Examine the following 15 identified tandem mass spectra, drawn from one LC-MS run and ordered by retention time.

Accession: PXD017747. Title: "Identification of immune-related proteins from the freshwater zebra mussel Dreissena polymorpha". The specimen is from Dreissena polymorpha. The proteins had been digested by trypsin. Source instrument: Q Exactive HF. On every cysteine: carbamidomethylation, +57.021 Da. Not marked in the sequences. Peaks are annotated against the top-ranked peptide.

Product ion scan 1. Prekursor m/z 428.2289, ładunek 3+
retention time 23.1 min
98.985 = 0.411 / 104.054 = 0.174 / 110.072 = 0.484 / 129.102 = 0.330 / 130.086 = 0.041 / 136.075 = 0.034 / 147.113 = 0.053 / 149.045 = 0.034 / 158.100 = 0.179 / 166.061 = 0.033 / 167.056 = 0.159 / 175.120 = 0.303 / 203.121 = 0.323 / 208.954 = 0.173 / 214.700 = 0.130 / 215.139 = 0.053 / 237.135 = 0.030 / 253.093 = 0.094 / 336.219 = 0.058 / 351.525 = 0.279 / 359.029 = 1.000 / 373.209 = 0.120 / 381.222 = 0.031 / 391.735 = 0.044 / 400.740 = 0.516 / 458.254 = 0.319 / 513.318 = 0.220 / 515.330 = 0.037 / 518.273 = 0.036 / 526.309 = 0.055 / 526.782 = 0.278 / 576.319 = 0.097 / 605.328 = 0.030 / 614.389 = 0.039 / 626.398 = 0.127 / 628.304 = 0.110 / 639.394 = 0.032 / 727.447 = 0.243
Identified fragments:
ion	m/z
immonium M	104.05
immonium H	110.07
y1	175.12
a2	203.12
y5 2+	336.22
y8 3+	351.53
y6-H2O 2+	391.74
y6 2+	400.74
y7 2+	458.25
y4	515.33
y8-NH3 2+	518.27
y8 2+	526.78
y9 2+	576.32
Plausible peptides:
  MVHDERVQLR 0.99
Precursor error: +2.9 ppm | Explained intensity: 44% | Protein match: C1q domain-containing protein (DPMN_192722, A0A9D4BH43)

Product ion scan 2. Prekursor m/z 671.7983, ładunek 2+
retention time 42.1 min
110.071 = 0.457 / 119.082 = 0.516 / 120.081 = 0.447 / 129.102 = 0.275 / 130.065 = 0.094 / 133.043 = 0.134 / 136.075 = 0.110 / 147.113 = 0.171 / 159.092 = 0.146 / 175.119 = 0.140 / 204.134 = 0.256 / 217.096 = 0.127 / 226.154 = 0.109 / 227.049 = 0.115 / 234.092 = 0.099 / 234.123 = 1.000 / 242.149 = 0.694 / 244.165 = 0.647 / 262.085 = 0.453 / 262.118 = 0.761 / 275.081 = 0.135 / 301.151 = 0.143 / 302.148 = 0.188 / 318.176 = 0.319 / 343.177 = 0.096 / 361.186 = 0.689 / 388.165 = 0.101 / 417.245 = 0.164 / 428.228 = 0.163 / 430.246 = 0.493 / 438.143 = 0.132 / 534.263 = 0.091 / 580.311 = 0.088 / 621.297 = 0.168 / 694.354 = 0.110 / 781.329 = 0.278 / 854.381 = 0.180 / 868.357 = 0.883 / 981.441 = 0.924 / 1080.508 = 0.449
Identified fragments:
ion	m/z
y1-H2O	129.10
immonium C(cam)	133.04
immonium Y	136.08
y1	147.11
y2	204.13
a2	234.09
b2	262.09
y3-NH3	301.15
y3	318.18
y4	417.25
y5	580.31
y6	694.35
y7	854.38
Plausible peptides:
  TCNLCNYVNGK 0.99
Precursor error: +1.1 ppm | Explained intensity: 20% | Protein match: ShKT domain-containing protein (DPMN_032101, A0A9D4M5X2)
Probably mixed in: NFVLSCSSQSGR (2+), giving y1 175.12, b2 262.12, b3 361.19, y5 534.26, y6 621.30, y7 781.33, y8 868.36, y9 981.44, y10 1080.51

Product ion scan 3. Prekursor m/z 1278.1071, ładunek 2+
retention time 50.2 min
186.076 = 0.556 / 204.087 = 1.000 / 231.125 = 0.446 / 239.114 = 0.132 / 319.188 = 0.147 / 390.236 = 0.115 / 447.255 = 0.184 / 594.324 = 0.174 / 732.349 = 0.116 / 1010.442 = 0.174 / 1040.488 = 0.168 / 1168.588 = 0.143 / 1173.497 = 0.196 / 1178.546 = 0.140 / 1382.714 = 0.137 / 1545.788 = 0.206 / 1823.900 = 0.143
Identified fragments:
ion	m/z
internal HT	239.11
b3-H2O	319.19
y4	390.24
y5	447.26
y6	594.32
b6	732.35
b8	1010.44
y10	1040.49
y11	1168.59
b9	1173.50
y20 2+	1178.55
y13	1382.71
y14	1545.79
Plausible peptides:
  AKHTYMYDYTIKTESEFGGVSK 0.90
Precursor error: -2.1 ppm | Explained intensity: 49% | Protein match: Vitellogenin domain-containing protein (DPMN_192633, A0A9D4BFA6)

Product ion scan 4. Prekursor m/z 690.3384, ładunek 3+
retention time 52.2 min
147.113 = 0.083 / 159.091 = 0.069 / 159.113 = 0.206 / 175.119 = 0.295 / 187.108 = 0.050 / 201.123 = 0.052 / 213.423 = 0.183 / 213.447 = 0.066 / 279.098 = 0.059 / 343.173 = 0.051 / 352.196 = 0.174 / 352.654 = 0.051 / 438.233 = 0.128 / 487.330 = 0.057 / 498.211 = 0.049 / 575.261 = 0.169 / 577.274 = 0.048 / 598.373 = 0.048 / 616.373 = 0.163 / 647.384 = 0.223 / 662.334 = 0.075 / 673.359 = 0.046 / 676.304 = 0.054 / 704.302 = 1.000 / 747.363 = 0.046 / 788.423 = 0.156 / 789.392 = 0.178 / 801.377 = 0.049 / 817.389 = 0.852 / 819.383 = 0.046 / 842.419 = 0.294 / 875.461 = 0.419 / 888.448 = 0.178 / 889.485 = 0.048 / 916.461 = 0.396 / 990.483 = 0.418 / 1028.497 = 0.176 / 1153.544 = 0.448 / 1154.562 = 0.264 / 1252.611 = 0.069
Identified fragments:
ion	m/z
y1	147.11
internal YD	279.10
b3	343.17
b6 2+	352.65
y8 2+	438.23
y4	487.33
b5	575.26
y10 2+	577.27
y5-H2O	598.37
y5	616.37
a6	676.30
b6	704.30
y7	788.42
a7	789.39
b7	817.39
y8	875.46
b8	916.46
y9	990.48
y10	1153.54
y11	1252.61
Plausible peptides:
  RADTMELVYDSGDEIARK 0.99
Precursor error: +1.9 ppm | Explained intensity: 65% | Protein match: Choice-of-anchor I domain-containing protein (DPMN_067010, A0A9D4BSH6)

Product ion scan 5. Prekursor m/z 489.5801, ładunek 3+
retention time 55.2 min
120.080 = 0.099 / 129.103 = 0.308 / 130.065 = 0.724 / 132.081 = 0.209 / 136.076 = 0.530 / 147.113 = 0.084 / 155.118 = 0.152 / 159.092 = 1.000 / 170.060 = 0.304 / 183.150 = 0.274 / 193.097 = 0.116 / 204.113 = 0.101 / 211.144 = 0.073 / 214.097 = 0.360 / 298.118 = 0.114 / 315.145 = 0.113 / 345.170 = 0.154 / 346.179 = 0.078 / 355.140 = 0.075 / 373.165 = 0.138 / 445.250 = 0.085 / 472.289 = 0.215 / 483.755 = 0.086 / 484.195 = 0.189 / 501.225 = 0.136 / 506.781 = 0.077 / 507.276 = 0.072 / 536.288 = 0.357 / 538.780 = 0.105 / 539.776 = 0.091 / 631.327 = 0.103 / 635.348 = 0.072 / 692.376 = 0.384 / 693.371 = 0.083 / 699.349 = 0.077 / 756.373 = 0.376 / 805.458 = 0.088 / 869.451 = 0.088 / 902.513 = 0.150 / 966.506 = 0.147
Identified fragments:
ion	m/z
y1-H2O	129.10
immonium Y	136.08
y1	147.11
immonium W	159.09
internal PL-CO	183.15
internal PL	211.14
internal WQ	315.15
a2	345.17
b2	373.17
y5-CH4SO	472.29
y9 2+	483.76
b3-NH3	484.20
b3	501.23
y5	536.29
y6-CH4SO	635.35
y7-CH4SO	692.38
y6	699.35
y7	756.37
y8-CH4SO	805.46
y8	869.45
y9-CH4SO	902.51
y9	966.51
Plausible peptides:
  WWQPLGYGGM[+15.9949]KK 0.99
Precursor error: +0.6 ppm | Explained intensity: 63% | Protein match: Reelin (DPMN_131701, A0A9D4FR46)

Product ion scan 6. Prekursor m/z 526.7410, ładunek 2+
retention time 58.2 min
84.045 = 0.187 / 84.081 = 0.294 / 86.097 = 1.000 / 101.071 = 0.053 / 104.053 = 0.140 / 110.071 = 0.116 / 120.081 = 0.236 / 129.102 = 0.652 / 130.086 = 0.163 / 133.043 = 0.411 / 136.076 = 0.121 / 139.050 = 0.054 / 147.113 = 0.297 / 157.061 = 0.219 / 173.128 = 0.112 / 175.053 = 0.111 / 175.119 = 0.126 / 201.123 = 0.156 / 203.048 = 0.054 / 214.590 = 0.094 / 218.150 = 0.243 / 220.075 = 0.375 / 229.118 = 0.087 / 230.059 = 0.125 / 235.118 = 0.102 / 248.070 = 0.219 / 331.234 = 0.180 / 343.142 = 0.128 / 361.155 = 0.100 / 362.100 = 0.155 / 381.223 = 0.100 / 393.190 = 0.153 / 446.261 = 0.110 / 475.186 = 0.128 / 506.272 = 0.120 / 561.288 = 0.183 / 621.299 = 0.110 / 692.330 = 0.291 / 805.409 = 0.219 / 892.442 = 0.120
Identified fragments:
ion	m/z
immonium K-NH3	84.08
immonium L/I	86.10
immonium M	104.05
y1-H2O	129.10
y1-NH3	130.09
a1	133.04
y1	147.11
y2-NH3	201.12
y2	218.15
a2	220.08
internal DL	229.12
b2-H2O	230.06
b2	248.07
y3	331.23
b3-H2O	343.14
b3	361.16
internal MDD	362.10
y4	446.26
internal LMDD	475.19
y5	561.29
y6	692.33
y7	805.41
y8	892.44
Plausible peptides:
  CSLMDDLAK 0.99
Precursor error: -0.4 ppm | Explained intensity: 74% | Protein match: Sushi, von Willebrand factor type A, EGF and pentraxin domain-containing protein 1 (DPMN_082738, A0A9D3Y9T2)

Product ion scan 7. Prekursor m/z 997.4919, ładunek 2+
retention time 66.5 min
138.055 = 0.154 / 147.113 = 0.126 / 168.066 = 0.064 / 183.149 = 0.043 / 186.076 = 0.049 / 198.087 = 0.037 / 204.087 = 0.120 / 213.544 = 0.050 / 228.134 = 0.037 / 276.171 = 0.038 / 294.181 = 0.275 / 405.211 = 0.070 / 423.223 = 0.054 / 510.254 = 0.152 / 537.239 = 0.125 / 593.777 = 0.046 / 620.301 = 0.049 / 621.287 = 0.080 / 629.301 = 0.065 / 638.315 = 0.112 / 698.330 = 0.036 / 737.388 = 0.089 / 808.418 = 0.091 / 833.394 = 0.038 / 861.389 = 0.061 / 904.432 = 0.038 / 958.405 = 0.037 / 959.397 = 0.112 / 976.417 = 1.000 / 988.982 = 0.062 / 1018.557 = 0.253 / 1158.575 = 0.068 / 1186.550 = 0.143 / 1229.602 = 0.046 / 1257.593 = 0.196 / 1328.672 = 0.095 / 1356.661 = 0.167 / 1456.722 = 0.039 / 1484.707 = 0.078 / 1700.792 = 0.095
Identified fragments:
ion	m/z
y1	147.11
internal VQ	228.13
y2-H2O	276.17
y2	294.18
y3-H2O	405.21
y3	423.22
y4	510.25
b9 2+	537.24
b10 2+	593.78
y5-H2O	620.30
y5-NH3	621.29
b11 2+	629.30
y5	638.32
b6	698.33
y6	737.39
y7	808.42
a7	833.39
b7	861.39
b8-H2O	958.41
b8-NH3	959.40
b8	976.42
precursor-NH3 2+	988.98
y9	1018.56
b10	1186.55
a11	1229.60
b11	1257.59
a12	1328.67
b12	1356.66
a13	1456.72
b13	1484.71
b15	1700.79
Plausible peptides:
  RYSSGFYDPIAVQSEFK 0.90
Precursor error: +5.6 ppm | Explained intensity: 86% | Protein match: Uncharacterized protein (DPMN_108715, A0A9D4K9F4)

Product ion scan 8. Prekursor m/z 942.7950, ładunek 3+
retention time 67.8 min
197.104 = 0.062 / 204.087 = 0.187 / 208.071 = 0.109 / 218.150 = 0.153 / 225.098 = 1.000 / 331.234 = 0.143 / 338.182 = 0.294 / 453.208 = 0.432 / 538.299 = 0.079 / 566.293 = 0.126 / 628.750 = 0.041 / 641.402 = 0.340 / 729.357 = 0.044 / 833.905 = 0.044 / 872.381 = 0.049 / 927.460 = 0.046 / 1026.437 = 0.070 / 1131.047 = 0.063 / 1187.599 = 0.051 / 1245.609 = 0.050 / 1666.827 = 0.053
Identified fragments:
ion	m/z
a2	197.10
y2	218.15
b2	225.10
y3	331.23
b3	338.18
b4	453.21
a5	538.30
b5	566.29
y7	641.40
b6	729.36
y22 2+	1131.05
y23 2+	1187.60
y17	1666.83
Plausible peptides:
  SHIDIYSASWGPDDDGRVVDGPGVLAK 0.90
Precursor error: +0.4 ppm | Explained intensity: 83% | Protein match: Uncharacterized protein (DPMN_111480, A0A9D4KEL7)

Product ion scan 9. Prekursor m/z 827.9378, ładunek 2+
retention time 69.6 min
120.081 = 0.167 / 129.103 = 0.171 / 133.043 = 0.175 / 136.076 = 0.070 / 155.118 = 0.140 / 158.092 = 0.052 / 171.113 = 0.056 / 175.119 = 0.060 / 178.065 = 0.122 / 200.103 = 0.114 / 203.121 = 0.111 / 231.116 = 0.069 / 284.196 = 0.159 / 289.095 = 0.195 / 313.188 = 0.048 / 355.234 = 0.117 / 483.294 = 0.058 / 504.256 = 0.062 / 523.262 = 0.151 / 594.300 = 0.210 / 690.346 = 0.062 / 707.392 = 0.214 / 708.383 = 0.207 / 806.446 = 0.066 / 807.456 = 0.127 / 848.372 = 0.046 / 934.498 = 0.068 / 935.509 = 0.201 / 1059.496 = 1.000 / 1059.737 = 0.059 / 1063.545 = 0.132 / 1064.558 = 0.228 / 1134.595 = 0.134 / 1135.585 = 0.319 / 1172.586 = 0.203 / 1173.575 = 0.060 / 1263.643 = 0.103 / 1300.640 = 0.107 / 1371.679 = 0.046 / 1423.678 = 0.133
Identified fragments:
ion	m/z
y1-NH3	158.09
b2	171.11
y1	175.12
b3	284.20
internal IAQ	313.19
b4	355.23
b5	483.29
y5	504.26
y10	1059.50
b11-NH3	1134.60
y11	1172.59
y12	1300.64
y13	1371.68
Plausible peptides:
  GIIAQLPNSAWGTGNR 0.99
Precursor error: +1.4 ppm | Explained intensity: 36% | Protein match: Uncharacterized protein (DPMN_159330, A0A9D4EP26)

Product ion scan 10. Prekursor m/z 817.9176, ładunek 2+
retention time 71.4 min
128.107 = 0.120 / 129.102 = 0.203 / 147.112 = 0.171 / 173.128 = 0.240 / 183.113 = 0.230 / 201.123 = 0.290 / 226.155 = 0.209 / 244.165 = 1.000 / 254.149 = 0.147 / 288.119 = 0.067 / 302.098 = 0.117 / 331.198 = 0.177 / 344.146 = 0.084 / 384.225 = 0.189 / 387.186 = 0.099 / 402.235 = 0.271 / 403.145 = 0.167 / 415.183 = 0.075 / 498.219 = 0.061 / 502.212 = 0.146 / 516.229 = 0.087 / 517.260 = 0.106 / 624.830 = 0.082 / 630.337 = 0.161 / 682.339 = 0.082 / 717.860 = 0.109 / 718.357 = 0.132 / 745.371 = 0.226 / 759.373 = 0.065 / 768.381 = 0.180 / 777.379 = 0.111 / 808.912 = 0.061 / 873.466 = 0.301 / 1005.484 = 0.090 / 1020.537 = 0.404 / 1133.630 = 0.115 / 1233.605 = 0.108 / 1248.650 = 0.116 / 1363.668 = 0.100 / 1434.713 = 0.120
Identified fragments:
ion	m/z
y1-H2O	129.10
y1	147.11
a2	173.13
b2-H2O	183.11
b2	201.12
y2-H2O	226.16
y2	244.17
b3-H2O	254.15
internal TAD	288.12
internal ADD	302.10
y3	331.20
internal DDL	344.15
y4-H2O	384.23
b4	387.19
y4	402.24
internal TADD	403.15
internal ADDL	415.18
b5	502.21
y5	517.26
y11 2+	624.83
y6	630.34
y12 2+	682.34
y13 2+	717.86
y13 2+ M+1	718.36
y7	745.37
y14-H2O 2+	759.37
y14 2+	768.38
precursor-H2O 2+	808.91
y8	873.47
b9	1005.48
y9	1020.54
y10	1133.63
b11	1233.61
y11	1248.65
y12	1363.67
y13	1434.71
Plausible peptides:
  VTADDLFKDIDASPK 0.99
Precursor error: +0.4 ppm | Explained intensity: 94%

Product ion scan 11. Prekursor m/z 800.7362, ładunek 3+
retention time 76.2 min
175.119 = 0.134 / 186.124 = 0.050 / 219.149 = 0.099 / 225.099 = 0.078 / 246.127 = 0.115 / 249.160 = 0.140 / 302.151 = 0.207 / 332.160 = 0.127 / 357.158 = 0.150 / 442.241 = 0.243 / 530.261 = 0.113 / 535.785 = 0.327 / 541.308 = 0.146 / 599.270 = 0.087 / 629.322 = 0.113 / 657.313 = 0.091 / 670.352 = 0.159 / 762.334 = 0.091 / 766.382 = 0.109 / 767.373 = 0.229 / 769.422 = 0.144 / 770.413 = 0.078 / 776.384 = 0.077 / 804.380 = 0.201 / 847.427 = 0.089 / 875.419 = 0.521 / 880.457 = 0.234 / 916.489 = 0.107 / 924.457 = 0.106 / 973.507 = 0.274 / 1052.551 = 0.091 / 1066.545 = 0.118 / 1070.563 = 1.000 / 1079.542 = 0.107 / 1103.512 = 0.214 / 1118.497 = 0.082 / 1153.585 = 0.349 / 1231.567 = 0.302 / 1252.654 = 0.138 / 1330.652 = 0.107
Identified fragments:
ion	m/z
internal HS	225.10
a2	249.16
internal PGF	302.15
internal PMQ	357.16
y4	442.24
internal PGFVE	530.26
y10 2+	535.79
y5	541.31
a5	629.32
b5	657.31
y6	670.35
y7	769.42
a6	776.38
b6	804.38
a7	847.43
b7	875.42
y8	916.49
y9	973.51
y10-H2O	1052.55
y10	1070.56
b9	1103.51
b10	1231.57
Plausible peptides:
  IYGWHFAPMQVPGFVEVHSAK 0.99
Precursor error: -0.7 ppm | Explained intensity: 67% | Protein match: Uncharacterized protein (DPMN_109762, A0A9D4KAV0)

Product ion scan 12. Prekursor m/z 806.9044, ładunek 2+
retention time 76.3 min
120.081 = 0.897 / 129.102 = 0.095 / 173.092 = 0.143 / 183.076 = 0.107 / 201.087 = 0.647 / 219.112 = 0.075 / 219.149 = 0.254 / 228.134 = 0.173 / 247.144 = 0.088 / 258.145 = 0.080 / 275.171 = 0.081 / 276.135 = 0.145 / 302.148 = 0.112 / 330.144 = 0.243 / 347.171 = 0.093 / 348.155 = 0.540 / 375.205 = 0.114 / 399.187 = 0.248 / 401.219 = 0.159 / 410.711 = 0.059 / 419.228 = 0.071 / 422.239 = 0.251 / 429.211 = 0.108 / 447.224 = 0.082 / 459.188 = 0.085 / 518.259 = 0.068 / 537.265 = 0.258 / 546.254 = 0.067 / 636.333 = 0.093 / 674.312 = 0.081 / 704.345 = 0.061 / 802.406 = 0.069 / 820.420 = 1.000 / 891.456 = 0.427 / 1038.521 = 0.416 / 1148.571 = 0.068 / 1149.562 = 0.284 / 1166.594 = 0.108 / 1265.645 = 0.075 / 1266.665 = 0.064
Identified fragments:
ion	m/z
immonium F	120.08
y1-H2O	129.10
a2	173.09
b2-H2O	183.08
b2	201.09
internal AF	219.11
internal FV-CO	219.15
internal VQ	228.13
internal FV	247.14
y2-NH3	258.15
y2	275.17
internal QF	276.14
b3-H2O	330.14
internal QFA	347.17
b3	348.16
internal FVQ	375.21
internal PSVD	399.19
y7 2+	410.71
a4	419.23
y3	422.24
b4-H2O	429.21
b4	447.22
y4	537.27
internal PSVDF	546.25
y5	636.33
internal PSVDFQ	674.31
b6-H2O	704.35
y7-H2O	802.41
y7	820.42
y8	891.46
y9	1038.52
y10-H2O	1148.57
y10-NH3	1149.56
y10	1166.59
y11	1265.65
Plausible peptides:
  EAFVQFAPSVDFQK 0.99
Precursor error: +0.6 ppm | Explained intensity: 94% | Protein match: Uncharacterized protein (DPMN_117771, A0A9D4JPL9)

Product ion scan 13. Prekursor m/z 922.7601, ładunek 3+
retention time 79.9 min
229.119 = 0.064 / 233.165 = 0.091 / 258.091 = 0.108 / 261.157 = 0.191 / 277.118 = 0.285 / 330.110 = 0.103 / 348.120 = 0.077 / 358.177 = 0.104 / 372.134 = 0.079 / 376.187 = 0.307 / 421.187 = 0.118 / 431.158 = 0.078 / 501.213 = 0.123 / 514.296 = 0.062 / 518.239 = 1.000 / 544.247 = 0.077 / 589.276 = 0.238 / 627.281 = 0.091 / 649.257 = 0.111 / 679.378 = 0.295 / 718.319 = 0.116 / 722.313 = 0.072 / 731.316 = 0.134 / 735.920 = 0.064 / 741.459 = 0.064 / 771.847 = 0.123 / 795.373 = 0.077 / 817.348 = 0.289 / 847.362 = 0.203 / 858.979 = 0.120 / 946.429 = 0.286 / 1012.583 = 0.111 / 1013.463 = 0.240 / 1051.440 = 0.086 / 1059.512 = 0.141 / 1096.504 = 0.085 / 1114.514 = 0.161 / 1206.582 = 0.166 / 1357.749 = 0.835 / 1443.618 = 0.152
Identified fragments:
ion	m/z
internal VE	229.12
internal PC	258.09
y2	261.16
internal TMD-H2O	330.11
internal TMD	348.12
internal PCN	372.13
y3	421.19
y4-NH3	501.21
y4	518.24
internal PVTMD	544.25
y5	589.28
b7	649.26
y6	718.32
b9	817.35
y7	847.36
y8	946.43
b11	1013.46
y9	1059.51
b12-H2O	1096.50
b12	1114.51
y10	1206.58
b15-H2O	1443.62
Plausible peptides:
  YGAGGDQPAPVTMDTVFIVEEAPCNK 0.99
Precursor error: -3.3 ppm | Explained intensity: 58% | Protein match: VWFD domain-containing protein (DPMN_105036, A0A9D4H8U5)

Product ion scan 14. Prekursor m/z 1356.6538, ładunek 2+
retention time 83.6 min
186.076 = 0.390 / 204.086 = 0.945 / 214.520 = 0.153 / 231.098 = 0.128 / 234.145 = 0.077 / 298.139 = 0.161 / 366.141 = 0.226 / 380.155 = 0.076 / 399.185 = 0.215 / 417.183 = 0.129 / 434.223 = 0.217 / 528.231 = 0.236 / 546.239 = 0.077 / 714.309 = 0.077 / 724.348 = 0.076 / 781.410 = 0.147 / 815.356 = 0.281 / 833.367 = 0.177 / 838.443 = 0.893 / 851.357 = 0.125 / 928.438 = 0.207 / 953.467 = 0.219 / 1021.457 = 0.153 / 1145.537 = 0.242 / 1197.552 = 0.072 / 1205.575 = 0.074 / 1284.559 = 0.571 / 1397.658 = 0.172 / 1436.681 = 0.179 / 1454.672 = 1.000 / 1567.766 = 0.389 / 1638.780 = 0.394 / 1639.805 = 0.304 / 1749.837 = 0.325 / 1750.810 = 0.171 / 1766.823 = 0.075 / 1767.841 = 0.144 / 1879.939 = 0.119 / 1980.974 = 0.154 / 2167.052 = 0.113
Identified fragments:
ion	m/z
internal TE	231.10
y2	234.15
b3-H2O	298.14
b4-H2O	399.19
y4	434.22
b5-H2O	528.23
b5	546.24
b6-H2O	714.31
y7	781.41
b7-H2O	815.36
b7	833.37
y8	838.44
b8-H2O	928.44
y9	953.47
b10	1145.54
y11	1197.55
y12	1284.56
y13	1397.66
y14-H2O	1436.68
y14	1454.67
y15	1567.77
y16	1638.78
y17-NH3	1749.84
y17	1766.82
y17 M+1	1767.84
y18	1879.94
y19	1980.97
y20	2167.05
Plausible peptides:
  DSITEWTIQAIGISEDDGPHIAESK 0.99
Precursor error: +0.2 ppm | Explained intensity: 71% | Protein match: NTR domain-containing protein (DPMN_172131, A0A9D4E2J1)

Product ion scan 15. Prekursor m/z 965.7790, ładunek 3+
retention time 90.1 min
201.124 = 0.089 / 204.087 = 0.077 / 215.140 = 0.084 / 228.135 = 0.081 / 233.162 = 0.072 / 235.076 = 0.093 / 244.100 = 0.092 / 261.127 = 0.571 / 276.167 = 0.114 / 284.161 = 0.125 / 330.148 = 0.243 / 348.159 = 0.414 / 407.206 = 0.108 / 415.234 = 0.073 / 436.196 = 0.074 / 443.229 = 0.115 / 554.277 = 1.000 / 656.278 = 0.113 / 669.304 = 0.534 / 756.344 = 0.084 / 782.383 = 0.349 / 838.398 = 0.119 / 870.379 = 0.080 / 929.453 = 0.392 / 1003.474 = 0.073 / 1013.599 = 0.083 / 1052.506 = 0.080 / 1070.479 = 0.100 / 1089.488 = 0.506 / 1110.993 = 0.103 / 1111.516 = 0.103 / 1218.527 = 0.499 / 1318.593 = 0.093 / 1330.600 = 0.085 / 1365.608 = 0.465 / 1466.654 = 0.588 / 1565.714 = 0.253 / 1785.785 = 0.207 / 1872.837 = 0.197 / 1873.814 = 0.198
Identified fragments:
ion	m/z
internal SI	201.12
internal M[+15.9949]S	235.08
b2	261.13
y2	276.17
b3-CH4SO	284.16
b3-H2O	330.15
b3	348.16
y3	407.21
internal PNHS	436.20
b4-H2O	443.23
y4	554.28
internal PNHSGY	656.28
y5	669.30
y6	782.38
y7	929.45
y8	1089.49
y18 2+	1110.99
y9	1218.53
b12	1330.60
y10	1365.61
y11	1466.65
y12	1565.71
y14	1785.79
y15	1872.84
Plausible peptides:
  IM[+15.9949]SIVDPNHSGYVTFECFLDFMTR 0.99
Precursor error: +2.6 ppm | Explained intensity: 83% | Protein match: F-actin cross-linking protein (DPMN_090261, A0A9D4KXE1)